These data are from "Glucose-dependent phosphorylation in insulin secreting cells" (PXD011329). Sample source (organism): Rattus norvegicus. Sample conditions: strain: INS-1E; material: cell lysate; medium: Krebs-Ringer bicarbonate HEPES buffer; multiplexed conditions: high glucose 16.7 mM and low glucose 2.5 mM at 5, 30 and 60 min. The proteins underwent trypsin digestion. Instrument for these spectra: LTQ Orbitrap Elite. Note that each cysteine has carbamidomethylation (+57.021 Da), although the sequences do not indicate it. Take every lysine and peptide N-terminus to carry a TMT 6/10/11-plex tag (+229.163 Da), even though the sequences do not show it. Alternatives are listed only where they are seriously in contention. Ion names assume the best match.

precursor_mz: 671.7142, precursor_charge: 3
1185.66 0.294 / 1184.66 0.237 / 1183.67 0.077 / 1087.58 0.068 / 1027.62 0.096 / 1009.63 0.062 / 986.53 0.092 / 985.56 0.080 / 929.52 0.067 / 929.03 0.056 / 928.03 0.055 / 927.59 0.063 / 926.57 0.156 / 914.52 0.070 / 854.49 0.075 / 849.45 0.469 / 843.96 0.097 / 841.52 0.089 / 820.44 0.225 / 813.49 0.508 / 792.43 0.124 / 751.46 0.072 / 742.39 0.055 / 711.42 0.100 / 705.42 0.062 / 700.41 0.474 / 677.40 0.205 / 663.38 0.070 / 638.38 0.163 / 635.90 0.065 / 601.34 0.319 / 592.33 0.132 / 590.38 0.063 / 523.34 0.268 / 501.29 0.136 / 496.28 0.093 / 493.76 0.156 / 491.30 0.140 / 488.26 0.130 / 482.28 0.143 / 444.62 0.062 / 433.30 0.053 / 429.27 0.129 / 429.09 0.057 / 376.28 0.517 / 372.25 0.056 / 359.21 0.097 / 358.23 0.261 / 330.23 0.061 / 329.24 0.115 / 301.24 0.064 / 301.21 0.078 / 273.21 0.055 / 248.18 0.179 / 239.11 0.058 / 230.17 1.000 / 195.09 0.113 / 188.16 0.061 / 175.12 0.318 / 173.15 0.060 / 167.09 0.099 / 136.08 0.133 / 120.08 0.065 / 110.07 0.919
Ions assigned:
110.07 Imm-H
167.09 int(HG-CO)
195.09 int(HG)
230.17 tag ion
239.11 int(TH)
359.21 b(1)
376.28 y(1)
488.26 b(2)
491.30 y(2)
493.76 y(7)²⁺
590.38 y(3)
601.34 b(3)
677.40 y(4)
700.41 b(4)
792.43 y(5)
813.49 b(5)
849.45 y(6)
926.57 b(6)
1027.62 b(7)
Top candidate: EEIVLLTHGDSVDK
Certainty: 99%
Modifications: only the fixed ones | Chemical formula: C83[13C]8H151N19[15N]2O29 | Intensity explained: 54% | Bond coverage: 13 of 13 | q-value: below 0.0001 | Order taken from the database: none